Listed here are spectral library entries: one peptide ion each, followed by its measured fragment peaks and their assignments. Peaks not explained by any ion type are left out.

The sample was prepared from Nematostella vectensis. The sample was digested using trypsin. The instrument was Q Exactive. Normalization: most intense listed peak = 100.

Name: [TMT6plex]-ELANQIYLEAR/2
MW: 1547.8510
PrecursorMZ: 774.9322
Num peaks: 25
112.087 13 imm. R-NH3
136.075 32 imm. Y
158.092 17 y1-NH3
175.118 80 y1
229.129 17 y2-NH3
230.169 71 cleaved tag
246.155 100 y2
277.153 8 int IY
331.216 30 a1
359.211 66 b1
444.300 9 a2
472.295 34 b2
543.332 26 b3
651.343 11 y5
657.375 21 b4
757.438 9 a5
785.431 70 b5
892.484 10 y7
898.515 51 b6
1006.528 17 y8
1061.578 29 b7
1077.565 31 y9
1174.662 13 b8
1190.648 46 y10
1303.702 18 b9
Conf.: firm, 99%

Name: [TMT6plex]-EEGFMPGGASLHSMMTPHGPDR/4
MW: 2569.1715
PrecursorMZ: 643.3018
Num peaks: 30
104.053 71 imm. M
110.071 43 imm. H
120.081 47 imm. F
155.081 8 int PG
175.118 27 y1
212.102 14 int PGG
225.097 5 int HS
230.169 10 cleaved tag
235.118 5 int PH
283.139 10 int PGGA
359.212 7 b1
370.171 6 y3-NH3
387.198 5 y3
444.219 22 y4
488.254 11 b2
545.275 56 b3
581.277 15 y5
664.348 46 a4
678.329 37 y6
692.343 100 b4
779.377 8 y7
795.388 9 a5
823.383 33 b5
910.417 11 y8
1041.456 12 y9
1128.489 32 y10
1247.533 8 y11-H2O
1265.548 25 y11
1650.742 9 y16
1747.793 19 y17
Conf.: firm, 99%

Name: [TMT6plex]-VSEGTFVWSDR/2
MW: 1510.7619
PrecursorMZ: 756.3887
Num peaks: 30
112.087 9 imm. R-NH3
120.081 18 imm. F
158.092 11 y1-NH3
159.091 30 imm. W
175.118 100 y1
230.169 80 cleaved tag
273.118 9 y2-NH3
290.145 6 y2
301.242 30 a1
329.237 27 b1
360.150 9 y3-NH3
377.176 5 y3
416.270 8 b2
545.312 11 b3
546.229 6 y4-NH3
563.255 7 y4
685.368 5 b5-H2O
703.380 20 b5
747.380 16 prec-H2O++
809.391 5 y6
822.452 8 a6
832.435 6 b6-H2O
850.447 37 b6
921.521 6 a7
949.516 34 b7
967.460 22 y8
1096.501 7 y9
1135.596 6 b8
1183.534 38 y10
1337.645 16 b10
Conf.: firm, 99%

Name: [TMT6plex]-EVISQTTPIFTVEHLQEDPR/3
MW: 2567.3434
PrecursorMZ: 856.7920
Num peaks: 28
101.071 2 imm. Q
110.071 18 imm. H
112.086 2 imm. R-NH3
120.081 4 imm. F
175.118 17 y1
183.149 7 int PI-CO
211.143 5 int PI
230.169 9 cleaved tag
251.149 3 int HL
254.160 3 y2-H2O
255.144 5 y2-NH3
272.171 100 y2
359.211 5 b1
458.280 8 b2
571.363 11 b3
658.395 5 b4
786.453 7 b5
869.489 7 b6-H2O
887.501 6 b6
894.432 3 y7
970.537 14 b7-H2O
988.548 12 b7
1023.482 3 y8
1198.682 4 b9
1223.596 3 y10
1370.665 3 y11
1580.795 2 y13
1811.965 2 b14
Conf.: firm, 99%